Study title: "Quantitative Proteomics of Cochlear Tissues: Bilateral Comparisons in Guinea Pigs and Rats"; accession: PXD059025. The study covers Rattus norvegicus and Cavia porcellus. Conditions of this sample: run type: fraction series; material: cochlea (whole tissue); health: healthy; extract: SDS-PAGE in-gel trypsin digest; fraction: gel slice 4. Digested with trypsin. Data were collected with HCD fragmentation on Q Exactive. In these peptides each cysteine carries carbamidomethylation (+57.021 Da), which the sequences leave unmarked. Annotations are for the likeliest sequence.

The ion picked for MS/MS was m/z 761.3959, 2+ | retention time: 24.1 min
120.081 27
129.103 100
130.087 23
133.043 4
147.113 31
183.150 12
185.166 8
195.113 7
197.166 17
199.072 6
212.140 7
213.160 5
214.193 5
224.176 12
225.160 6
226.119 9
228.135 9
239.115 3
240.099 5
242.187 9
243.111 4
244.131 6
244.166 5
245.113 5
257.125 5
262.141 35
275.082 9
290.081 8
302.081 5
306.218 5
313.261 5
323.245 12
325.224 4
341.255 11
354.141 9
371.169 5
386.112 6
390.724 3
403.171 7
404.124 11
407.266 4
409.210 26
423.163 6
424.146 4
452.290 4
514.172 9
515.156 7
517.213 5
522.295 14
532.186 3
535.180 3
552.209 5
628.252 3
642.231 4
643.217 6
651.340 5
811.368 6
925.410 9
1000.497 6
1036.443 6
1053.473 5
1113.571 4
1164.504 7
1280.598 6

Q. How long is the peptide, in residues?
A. Peptide length = 12 residues.

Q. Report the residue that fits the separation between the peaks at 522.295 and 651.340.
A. The spacing comes out at 129.045. That corresponds to glutamate (E), residue mass 129.043.

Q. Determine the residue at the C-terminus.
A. The residue is lysine (K).

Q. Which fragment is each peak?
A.
- 120.081: imm F
- 129.103: y1-H2O
- 130.087: y1-NH3
- 133.043: imm C(cam)
- 147.113: y1
- 185.166: internal-LV-CO
- 213.160: internal-LV
- 214.193: a2
- 224.176: b2-H2O
- 225.160: b2-NH3
- 228.135: internal-VQ
- 242.187: b2
- 243.111: internal-QN
- 244.131: y2-H2O
- 245.113: y2-NH3
- 257.125: internal-QQ
- 262.141: y2
- 275.082: internal-NC
- 290.081: internal-CE
- 313.261: a3
- 323.245: b3-H2O
- 341.255: b3
- 371.169: internal-QQN
- 386.112: internal-NCE-H2O
- 404.124: internal-NCE
- 409.210: y3
- 452.290: b4-NH3
- 522.295: y4
- 532.186: internal-QNCE
- 651.340: y5
- 811.368: y6
- 925.410: y7
- 1000.497: b8
- 1036.443: y8-NH3
- 1053.473: y8
- 1113.571: b9
- 1164.504: y9-NH3
- 1280.598: y10

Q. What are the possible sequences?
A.
* KLVQQNCELFDK | almost certain, 99%